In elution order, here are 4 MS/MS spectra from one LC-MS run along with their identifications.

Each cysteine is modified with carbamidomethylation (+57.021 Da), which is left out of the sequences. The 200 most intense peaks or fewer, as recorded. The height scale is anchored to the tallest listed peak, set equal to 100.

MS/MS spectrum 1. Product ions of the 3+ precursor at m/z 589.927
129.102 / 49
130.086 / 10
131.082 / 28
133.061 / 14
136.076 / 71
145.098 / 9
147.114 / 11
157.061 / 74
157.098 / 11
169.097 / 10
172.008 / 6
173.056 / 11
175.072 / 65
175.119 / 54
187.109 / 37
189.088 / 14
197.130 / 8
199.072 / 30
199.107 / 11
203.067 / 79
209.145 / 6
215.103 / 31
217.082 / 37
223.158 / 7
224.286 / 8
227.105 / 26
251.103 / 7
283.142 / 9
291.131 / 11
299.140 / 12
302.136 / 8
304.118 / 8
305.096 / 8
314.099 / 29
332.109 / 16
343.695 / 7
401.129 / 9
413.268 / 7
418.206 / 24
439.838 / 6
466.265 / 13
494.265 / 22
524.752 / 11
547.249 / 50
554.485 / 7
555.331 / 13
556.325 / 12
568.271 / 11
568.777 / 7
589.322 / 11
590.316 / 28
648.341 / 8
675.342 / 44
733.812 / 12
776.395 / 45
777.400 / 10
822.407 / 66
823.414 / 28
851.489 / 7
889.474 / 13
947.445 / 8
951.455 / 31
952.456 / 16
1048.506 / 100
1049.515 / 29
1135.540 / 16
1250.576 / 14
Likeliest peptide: SDVDTDSPEFKENER (prob. 0.99)
Peak assignments: a2 (175.072), y1 (175.119), internal DV-CO (187.109), internal DT-CO (189.088), internal DT-H2O (199.072), internal PE-CO (199.107), b2 (203.067), internal DV (215.103), internal DT (217.082), internal PE (227.105), b3 (302.136), internal DTD-H2O (314.099), internal DTD (332.109), y3 (418.206), y8 2+ (524.752), y4 (547.249), y9 2+ (568.271), y9 2+ M+1 (568.777), y5 (675.342), y6 (822.407), y6 M+1 (823.414), y7 (951.455), y7 M+1 (952.456), y8 (1048.506), y8 M+1 (1049.515), y9 (1135.540), y10 (1250.576)

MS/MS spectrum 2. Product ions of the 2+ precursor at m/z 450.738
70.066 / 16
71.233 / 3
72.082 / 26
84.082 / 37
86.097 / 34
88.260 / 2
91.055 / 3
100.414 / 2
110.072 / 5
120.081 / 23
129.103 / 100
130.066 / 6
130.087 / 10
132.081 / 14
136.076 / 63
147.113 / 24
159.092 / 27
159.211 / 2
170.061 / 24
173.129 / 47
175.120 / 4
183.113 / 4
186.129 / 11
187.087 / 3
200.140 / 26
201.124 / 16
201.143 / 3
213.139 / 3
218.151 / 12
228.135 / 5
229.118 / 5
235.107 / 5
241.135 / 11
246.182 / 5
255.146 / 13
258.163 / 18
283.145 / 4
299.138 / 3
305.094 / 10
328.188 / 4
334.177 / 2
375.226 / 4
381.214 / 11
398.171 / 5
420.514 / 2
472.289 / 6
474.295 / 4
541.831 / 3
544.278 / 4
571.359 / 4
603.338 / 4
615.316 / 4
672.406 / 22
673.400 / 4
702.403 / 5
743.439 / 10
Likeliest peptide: WVAYYAK (prob. 0.99)
Peak assignments: imm V (72.082), imm K-NH3 (84.082), y1-H2O (129.103), y1-NH3 (130.087), imm Y (136.076), y1 (147.113), imm W (159.092), y2-H2O (200.140), y2-NH3 (201.124), y2-H2O M+1 (201.143), y2 (218.151), a2 (258.163), internal VAY (334.177), y3 (381.214), internal AYY (398.171), y4 (544.278), y5 (615.316)

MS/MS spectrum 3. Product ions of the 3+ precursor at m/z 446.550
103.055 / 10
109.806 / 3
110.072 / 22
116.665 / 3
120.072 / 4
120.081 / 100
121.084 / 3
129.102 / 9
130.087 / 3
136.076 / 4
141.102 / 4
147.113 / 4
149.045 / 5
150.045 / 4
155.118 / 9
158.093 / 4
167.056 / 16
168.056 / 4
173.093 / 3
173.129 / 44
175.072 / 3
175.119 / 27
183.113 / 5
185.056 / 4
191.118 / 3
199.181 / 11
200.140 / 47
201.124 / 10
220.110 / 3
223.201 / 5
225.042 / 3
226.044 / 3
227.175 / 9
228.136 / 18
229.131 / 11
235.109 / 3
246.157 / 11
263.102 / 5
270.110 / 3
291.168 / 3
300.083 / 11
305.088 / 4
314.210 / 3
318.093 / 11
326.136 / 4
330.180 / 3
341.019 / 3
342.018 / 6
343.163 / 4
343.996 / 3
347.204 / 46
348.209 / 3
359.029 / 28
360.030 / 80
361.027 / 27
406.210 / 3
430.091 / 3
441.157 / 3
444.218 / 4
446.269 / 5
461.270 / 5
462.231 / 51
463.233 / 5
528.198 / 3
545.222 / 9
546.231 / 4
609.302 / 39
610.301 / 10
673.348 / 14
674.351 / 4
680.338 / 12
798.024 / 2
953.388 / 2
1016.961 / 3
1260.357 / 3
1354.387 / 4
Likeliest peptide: NIDSDLAFDTAR (prob. 0.99)
Peak assignments: imm F (120.081), imm F M+1 (121.084), y1-NH3 (158.093), internal TA (173.093), y1 (175.119), a2 (200.140), b2 (228.136), y2-NH3 (229.131), internal FD-CO (235.109), y2 (246.157), internal FD (263.102), internal DSD-H2O (300.083), internal DSD (318.093), b3-NH3 (326.136), y3-NH3 (330.180), b3 (343.163), y3 (347.204), y3 M+1 (348.209), y4-H2O (444.218), y4 (462.231), y4 M+1 (463.233), b5-NH3 (528.198), b5 (545.222), y5 (609.302), y5 M+1 (610.301), y6 (680.338)

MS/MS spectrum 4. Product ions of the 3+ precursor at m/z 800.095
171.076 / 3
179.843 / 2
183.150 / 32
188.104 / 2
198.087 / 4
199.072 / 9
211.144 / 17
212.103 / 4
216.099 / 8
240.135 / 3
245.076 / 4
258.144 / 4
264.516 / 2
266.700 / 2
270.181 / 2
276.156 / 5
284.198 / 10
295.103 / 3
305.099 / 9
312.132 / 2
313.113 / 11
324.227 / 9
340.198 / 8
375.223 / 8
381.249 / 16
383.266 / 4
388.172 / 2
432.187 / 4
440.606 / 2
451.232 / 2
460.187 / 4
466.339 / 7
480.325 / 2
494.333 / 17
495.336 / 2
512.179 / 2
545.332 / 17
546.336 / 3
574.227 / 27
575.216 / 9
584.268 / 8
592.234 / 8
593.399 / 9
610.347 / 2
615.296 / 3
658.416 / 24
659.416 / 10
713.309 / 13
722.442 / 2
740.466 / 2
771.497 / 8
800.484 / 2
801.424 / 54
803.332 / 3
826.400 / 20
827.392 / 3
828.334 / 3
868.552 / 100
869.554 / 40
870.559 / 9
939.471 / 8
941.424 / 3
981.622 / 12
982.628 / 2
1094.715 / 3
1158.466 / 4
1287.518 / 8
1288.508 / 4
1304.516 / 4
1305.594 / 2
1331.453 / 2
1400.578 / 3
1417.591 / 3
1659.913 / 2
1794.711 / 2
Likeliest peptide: QSNFDPNKEDELLPILGLVEK (prob. 0.99)
Peak assignments: internal LP-CO (183.150), a2 (188.104), b2-H2O (198.087), b2-NH3 (199.072), internal LP (211.144), internal PN (212.103), b2 (216.099), internal ED (245.076), y2-H2O (258.144), internal GLV (270.181), y2 (276.156), internal ILG (284.198), b3-H2O (312.132), b3-NH3 (313.113), internal LLP (324.227), internal PNK (340.198), y3 (375.223), internal PILG (381.249), internal LGLV (383.266), b4-NH3 (460.187), internal PILGL (494.333), internal PILGL M+1 (495.336), y5 (545.332), y5 M+1 (546.336), b5-H2O (574.227), b5-NH3 (575.216), internal PNKED (584.268), b5 (592.234), internal PILGLV (593.399), y6 (658.416), y6 M+1 (659.416), internal PNKEDE (713.309), y7 (771.497), b7 (803.332), y8 (868.552), y8 M+1 (869.554), y8 M+2 (870.559), y9 (981.622), y9 M+1 (982.628), y10 (1094.715), b10-NH3 (1158.466), b11-NH3 (1287.518), b11 (1304.516), b12-NH3 (1400.578)

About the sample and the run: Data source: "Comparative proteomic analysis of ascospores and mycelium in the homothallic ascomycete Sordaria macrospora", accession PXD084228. The biological material was derived from Sordaria macrospora. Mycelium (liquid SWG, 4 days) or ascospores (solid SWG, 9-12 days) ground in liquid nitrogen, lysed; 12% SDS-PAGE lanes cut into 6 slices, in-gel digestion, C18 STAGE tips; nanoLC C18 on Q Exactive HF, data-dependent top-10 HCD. Sample conditions: genotype: wild type; medium: SWG medium. Proteolysis was carried out with trypsin. The instrument in this experiment was Q Exactive HF; ions were fragmented by HCD.